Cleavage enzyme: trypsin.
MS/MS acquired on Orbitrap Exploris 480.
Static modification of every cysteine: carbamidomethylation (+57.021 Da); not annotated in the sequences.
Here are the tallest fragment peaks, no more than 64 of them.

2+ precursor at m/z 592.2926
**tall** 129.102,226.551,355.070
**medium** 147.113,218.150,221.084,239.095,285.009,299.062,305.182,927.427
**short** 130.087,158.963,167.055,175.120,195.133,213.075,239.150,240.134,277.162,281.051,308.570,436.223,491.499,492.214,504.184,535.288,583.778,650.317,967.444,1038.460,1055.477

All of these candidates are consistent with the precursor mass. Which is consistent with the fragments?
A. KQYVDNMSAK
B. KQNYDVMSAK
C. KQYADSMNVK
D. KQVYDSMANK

Answer: B

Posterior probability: 0.99
Interpreted peaks:
129.102,y(1)-H2O
130.087,y(1)-NH3
147.113,y(1)
218.150,y(2)
239.150,b(2)-H2O
240.134,b(2)-NH3
305.182,y(3)
436.223,y(4)
535.288,y(5)
583.778,precursor-NH3++
650.317,y(6)
927.427,y(8)
1038.460,y(9)-NH3
1055.477,y(9)